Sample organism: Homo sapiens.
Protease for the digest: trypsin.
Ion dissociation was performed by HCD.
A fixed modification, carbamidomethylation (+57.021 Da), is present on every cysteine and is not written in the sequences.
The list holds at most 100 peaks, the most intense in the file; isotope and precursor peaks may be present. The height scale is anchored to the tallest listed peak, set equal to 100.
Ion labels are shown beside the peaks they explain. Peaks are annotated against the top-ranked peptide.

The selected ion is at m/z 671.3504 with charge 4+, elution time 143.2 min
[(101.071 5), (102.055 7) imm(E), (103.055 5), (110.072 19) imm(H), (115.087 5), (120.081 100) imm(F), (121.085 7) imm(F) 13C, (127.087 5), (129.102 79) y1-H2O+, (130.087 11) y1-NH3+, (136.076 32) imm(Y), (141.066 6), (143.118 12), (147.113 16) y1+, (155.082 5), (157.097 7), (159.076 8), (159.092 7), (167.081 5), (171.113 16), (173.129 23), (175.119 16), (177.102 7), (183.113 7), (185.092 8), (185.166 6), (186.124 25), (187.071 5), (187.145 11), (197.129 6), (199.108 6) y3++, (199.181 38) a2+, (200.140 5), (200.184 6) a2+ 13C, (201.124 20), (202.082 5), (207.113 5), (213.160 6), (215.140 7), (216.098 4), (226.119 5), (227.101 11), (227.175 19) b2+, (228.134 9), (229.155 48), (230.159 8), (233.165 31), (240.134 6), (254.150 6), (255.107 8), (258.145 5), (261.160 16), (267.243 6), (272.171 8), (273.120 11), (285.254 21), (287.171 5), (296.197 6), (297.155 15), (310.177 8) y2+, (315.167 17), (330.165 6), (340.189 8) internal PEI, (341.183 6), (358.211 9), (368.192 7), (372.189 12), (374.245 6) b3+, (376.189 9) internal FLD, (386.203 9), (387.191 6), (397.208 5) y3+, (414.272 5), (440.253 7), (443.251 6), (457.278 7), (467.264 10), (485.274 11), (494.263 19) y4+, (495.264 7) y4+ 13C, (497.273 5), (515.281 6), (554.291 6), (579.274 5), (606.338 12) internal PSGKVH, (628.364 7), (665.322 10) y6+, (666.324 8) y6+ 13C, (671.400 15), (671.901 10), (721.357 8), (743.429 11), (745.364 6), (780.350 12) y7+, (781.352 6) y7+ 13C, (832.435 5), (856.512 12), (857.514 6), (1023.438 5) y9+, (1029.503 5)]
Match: ILFLDPSGKVHPEIINEN(+0.98)GNPSYK - strong
Chemical formula: C122H188N30O38; Explained intensity: 39%; Measured neutral mass: 2681.372 Da; Residues the ladder does not order: L4-I15, N16-E17, G19-N20